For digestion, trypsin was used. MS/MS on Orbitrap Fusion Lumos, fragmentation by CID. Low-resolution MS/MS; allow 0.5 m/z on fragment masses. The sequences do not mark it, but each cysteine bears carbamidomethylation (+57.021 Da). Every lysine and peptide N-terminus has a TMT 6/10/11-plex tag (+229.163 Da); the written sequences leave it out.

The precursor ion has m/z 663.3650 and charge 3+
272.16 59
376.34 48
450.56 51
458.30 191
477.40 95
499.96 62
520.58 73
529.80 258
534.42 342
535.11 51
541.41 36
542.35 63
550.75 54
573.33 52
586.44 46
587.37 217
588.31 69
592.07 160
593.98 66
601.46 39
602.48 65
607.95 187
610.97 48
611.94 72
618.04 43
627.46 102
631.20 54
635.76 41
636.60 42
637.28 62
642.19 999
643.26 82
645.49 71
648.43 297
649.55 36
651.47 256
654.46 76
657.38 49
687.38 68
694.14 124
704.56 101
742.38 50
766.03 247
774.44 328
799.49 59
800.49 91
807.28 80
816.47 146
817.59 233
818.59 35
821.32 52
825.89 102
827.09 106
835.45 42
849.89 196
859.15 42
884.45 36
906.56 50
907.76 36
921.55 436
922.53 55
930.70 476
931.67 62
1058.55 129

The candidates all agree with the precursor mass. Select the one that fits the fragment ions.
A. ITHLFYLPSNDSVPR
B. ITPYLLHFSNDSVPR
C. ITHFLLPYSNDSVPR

Option: B; peptide: ITPYLLHFSNDSVPR.

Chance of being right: 99%
Annotation: 930.70 = b6, 921.55 = y8, 534.42 = b7++, 774.44 = y7, 529.80 = y9++, 651.47 = b9++, 766.03 = b11++, 817.59 = b5, 458.30 = y4, 607.95 = b8++, 1058.55 = y9, 704.56 = b4, 800.49 = b12-H2O++, 687.38 = y6, 931.67 = b6 isotope, 272.16 = y2, 922.53 = y8 isotope, 573.33 = y5, 586.44 = y10++, 859.15 = b13++, 541.41 = b3, 818.59 = b5 isotope